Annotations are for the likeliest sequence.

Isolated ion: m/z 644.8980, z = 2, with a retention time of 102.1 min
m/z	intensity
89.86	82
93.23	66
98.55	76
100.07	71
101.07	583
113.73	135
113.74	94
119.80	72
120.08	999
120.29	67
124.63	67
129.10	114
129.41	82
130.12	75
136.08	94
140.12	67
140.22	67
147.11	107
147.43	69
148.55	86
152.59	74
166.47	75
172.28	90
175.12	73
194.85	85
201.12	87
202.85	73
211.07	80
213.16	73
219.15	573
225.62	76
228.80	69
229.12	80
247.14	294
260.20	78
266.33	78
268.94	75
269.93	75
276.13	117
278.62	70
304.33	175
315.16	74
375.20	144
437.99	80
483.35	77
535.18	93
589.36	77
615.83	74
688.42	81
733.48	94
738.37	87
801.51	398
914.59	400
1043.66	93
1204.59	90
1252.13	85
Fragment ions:
147.11: y1
260.20: y2
589.36: y5
688.42: y6
801.51: y7
914.59: y8
247.14: b2
375.20: b3
129.10: y1-H2O
219.15: a2
201.12: SI internal
213.16: LV internal
229.12: VE internal
276.13: FQ internal
101.07: Q immonium
120.08: F immonium
Rank 1: VFQLLVESILK
How sure: firm, 99%
Mods: none | Precursor error: +0.9 ppm | Measured neutral mass: 1287.781 Da | Order taken from the database: V1-F2, E7-I9

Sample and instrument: The enzyme used for digestion was trypsin. Spectra from Q Exactive.